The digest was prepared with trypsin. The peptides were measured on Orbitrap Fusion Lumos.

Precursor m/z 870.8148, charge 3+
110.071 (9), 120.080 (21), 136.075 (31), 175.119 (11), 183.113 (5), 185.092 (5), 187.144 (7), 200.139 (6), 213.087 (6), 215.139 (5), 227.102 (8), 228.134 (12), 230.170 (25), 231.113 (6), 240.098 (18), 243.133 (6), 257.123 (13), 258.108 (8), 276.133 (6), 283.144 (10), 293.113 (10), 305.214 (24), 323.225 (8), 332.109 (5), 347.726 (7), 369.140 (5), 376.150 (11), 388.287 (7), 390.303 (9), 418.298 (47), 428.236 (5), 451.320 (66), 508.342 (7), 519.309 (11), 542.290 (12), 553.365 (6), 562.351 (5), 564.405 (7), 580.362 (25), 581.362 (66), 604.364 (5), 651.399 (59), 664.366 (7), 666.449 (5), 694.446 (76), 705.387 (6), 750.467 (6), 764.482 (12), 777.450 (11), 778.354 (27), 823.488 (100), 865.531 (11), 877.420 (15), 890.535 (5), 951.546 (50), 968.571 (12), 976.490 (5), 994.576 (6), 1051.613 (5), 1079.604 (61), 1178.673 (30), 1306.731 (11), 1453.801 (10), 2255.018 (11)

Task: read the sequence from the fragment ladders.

With m/z 870.8148 and charge 3+, the precursor has a neutral mass of 2609.423 Da.

Series: y; read from: C-terminus; start: water plus a proton (19.018):
y1 451.320: +432.302 = K(+304.21)
y2 580.362: +129.042 = E
y3 651.399: +71.037 = A
y4 764.482: +113.083 = L/I
y5 865.531: +101.049 = T
y6 994.576: +129.045 = E
Mass difference, last y ion to MH+: 1615.85 = unidentified residues

b ladder, read from the N-terminal end, beginning with a proton (1.007):
b1 418.298: +417.291 = L/I with the terminal +304.21
b2 581.362: +163.064 = Y
b3 694.446: +113.084 = L/I
b4 823.488: +129.042 = E
b5 951.546: +128.058 = Q
b6 1079.604: +128.058 = Q
b7 1178.673: +99.069 = V
b8 1306.731: +128.058 = Q
b9 1453.801: +147.070 = F

Given the precursor mass, the b ion at 1453.801 and the y ion at 994.576 break bonds that are 163.06 apart: Y

Matched peptide: [TMTpro]-LYLEQQVQFYETIAEK[TMTpro]. Calculated mass: 2609.424 Da. The masses do not tell L from I, so that choice is not read from the ladders.

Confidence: 99%
Interpreted peaks: 120.080 = immonium F | 136.075 = immonium Y | 187.144 = TI-CO internal | 200.139 = QV-CO internal | 215.139 = TI internal | 228.134 = QV internal | 240.098 = EQ-H2O internal | 243.133 = LE internal | 257.123 = QQ internal | 258.108 = EQ internal | 276.133 = QF internal | 293.113 = YE internal | 305.214 = tag ion | 390.303 = a1 | 418.298 = b1 | 451.320 = y1 | 553.365 = a2 | 562.351 = y2-H2O | 580.362 = y2 | 581.362 = b2 | 651.399 = y3 | 666.449 = a3 | 694.446 = b3 | 764.482 = y4 | 823.488 = b4 | 865.531 = y5 | 951.546 = b5 | 994.576 = y6 | 1051.613 = a6 | 1079.604 = b6 | 1178.673 = b7 | 1306.731 = b8 | 1453.801 = b9